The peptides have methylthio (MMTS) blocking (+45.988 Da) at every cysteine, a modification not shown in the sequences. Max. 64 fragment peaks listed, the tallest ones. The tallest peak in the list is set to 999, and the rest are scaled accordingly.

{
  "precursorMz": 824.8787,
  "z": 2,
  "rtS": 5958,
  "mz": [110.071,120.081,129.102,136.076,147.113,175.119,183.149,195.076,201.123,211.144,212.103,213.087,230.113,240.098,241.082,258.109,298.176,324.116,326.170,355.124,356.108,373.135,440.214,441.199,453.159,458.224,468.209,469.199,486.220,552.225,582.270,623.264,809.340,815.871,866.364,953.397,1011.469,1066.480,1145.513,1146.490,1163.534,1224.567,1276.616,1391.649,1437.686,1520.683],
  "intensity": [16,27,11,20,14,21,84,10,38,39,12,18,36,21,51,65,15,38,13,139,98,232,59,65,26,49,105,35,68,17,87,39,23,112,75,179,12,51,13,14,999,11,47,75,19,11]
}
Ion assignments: y1 (175.119); y2 (324.116); y3 (453.159); y4 (552.225); y5 (623.264); y6 (809.340); y7 (866.364); y8 (953.397); y9 (1066.480); y10 (1163.534); y10^2 (582.270); y11 (1276.616); y12 (1391.649); y13 (1520.683); b2 (258.109); b3 (373.135); b4 (486.220); y10-18 (1145.513); b2-18 (240.098); b2-17 (241.082); b3-18 (355.124); b3-17 (356.108); b4-18 (468.209); a2 (230.113); a4 (458.224); prec-18^2 (815.871); int IP-28 (183.149); int IS (201.123); int IP (211.144); int PIS (298.176); int DIP (326.170)
Assignment: QEDIPISGWAVECR (confident, 99%)
PTMs: only the fixed ones | Molecular formula: C70H109N19O23S2 | Theoretical neutral mass: 1647.7385 Da | Mass error: +2.6 ppm | Intensity explained: 89% | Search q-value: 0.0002 | From protein: Propionyl-CoA carboxylase alpha chain, mitochondrial (Pcca, P14882)

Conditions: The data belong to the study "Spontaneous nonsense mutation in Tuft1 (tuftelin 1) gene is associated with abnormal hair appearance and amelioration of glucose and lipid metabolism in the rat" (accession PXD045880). The sample derives from Rattus norvegicus. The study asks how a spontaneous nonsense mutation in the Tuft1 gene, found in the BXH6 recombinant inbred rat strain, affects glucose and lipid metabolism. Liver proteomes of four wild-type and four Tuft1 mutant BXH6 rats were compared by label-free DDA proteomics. Sample details: strain: BXH6 recombinant inbred; material: liver; genotype: Tuft1 nonsense mutant. Digestion protease: trypsin. Acquisition: HCD on Orbitrap Exploris 480.